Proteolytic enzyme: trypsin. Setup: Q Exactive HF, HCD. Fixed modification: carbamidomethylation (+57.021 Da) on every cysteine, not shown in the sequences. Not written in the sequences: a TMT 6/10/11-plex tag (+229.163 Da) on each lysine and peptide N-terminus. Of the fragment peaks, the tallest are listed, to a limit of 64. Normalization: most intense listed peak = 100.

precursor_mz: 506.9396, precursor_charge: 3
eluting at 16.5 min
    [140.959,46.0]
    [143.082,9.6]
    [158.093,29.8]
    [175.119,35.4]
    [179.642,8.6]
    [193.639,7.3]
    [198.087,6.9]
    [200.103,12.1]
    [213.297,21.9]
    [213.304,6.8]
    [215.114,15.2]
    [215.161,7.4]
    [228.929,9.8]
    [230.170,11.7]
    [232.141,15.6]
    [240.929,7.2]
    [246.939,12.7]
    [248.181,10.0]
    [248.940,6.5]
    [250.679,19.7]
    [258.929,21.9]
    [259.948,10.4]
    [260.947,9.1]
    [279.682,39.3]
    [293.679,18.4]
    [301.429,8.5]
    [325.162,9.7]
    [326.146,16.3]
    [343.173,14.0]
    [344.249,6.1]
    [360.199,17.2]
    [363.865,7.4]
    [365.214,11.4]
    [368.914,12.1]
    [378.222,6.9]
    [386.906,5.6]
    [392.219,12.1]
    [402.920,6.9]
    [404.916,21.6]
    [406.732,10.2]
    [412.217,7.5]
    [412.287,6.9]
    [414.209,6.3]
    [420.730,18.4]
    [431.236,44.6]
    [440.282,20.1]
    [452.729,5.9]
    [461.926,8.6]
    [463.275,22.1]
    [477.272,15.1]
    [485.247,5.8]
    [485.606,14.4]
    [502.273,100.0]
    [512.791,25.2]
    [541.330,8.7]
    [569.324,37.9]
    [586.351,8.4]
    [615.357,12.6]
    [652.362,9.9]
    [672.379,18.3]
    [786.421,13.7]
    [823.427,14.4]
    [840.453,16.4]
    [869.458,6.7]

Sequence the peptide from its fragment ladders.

In neutral form, the 3+ precursor at m/z 506.9396 has a mass of 1517.797 Da.

y-ion series, C-terminus onward, starting at 19.018 (water plus a proton):
y1 175.119: +156.101 = R
y2 232.141: +57.022 = G
y3 360.199: +128.058 = Q
y4 431.236: +71.037 = A
y5 502.273: +71.037 = A
y6 615.357: +113.084 = L/I
y7 672.379: +57.022 = G
y8 786.421: +114.042 = N
Between the last y ion and the whole peptide (MH+): 732.38 = residues not identified by this step

What the steps support is (732.38 Da)NGLAAQGR; they leave the rest open. Any L could be I.

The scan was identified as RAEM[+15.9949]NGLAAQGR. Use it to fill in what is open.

732.38 = [+229.1629]-RAEM[+15.9949] (calculated 732.379)
Its calculated mass is 1517.794 Da, and the precursor gives 1517.797.

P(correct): 0.99
Interpreted peaks:
m/z 143.08: AA internal
m/z 158.09: y1-17
m/z 175.12: y1
m/z 193.64: b1(2+)
m/z 200.10: AQ internal
m/z 215.11: y2-17
m/z 230.17: cleaved tag
m/z 232.14: y2
m/z 293.68: b3(2+)
m/z 343.17: y3-17
m/z 360.20: y3
m/z 414.21: y4-17
m/z 431.24: y4
m/z 440.28: b2-17
m/z 452.73: b6(2+)
m/z 485.25: y5-17
m/z 485.61: precursor-64(3+)
m/z 502.27: y5
m/z 569.32: b3-17
m/z 586.35: b3
m/z 615.36: y6
m/z 672.38: y7
m/z 786.42: y8
m/z 840.45: b6-64
m/z 869.46: y9-64